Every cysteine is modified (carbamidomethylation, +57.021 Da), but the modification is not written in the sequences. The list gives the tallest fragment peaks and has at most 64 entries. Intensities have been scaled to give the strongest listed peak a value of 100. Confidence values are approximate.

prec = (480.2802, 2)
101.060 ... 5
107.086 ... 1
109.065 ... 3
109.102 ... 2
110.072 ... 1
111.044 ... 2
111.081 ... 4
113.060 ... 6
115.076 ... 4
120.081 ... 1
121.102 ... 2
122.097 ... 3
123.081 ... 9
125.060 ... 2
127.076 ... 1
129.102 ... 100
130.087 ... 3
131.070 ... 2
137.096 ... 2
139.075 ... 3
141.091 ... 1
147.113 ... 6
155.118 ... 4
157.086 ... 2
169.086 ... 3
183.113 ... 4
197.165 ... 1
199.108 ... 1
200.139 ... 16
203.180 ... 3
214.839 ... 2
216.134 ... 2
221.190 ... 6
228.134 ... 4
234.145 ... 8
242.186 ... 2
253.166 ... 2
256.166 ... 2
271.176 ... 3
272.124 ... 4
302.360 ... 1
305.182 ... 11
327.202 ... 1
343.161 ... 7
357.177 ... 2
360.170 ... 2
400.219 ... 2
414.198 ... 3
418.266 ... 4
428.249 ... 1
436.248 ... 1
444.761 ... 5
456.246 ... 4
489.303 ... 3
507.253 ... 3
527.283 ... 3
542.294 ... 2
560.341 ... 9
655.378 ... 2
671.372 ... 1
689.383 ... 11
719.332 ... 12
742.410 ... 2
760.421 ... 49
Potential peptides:
#1 AKAEAAIASK (confident, 99%)
PTMs: none
Molecular formula: C41H74N12O14
Precursor mass error: +1.1 ppm
Intensity explained: 70%
Protein: ATP synthase epsilon chain (atpC, Q5ZRA2)
Protein's organism: Legionella pneumophila
Order not shown by the fragments: none
Fragment matches: 129.102 y1-H2O, 130.087 y1-NH3, 147.113 y1, 183.113 b2-NH3, 200.139 b2, 216.134 y2-H2O, 234.145 y2, 253.166 b3-H2O, 256.166 internal-AAI, 271.176 b3, 272.124 internal-AEA, 305.182 y3, 327.202 internal-AAIA, 343.161 internal-AEAA, 400.219 b4, 418.266 y4, 436.248 y9-NH3²⁺, 444.761 y9²⁺, 489.303 y5, 542.294 b6, 560.341 y6, 655.378 b7, 671.372 y7-H2O, 689.383 y7, 742.410 y8-H2O, 760.421 y8

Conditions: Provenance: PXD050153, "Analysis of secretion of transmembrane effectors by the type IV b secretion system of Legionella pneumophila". The sample comes from Legionella pneumophila. Cleaved with trypsin. Instrument used: Q Exactive. Fragmentation used: HCD.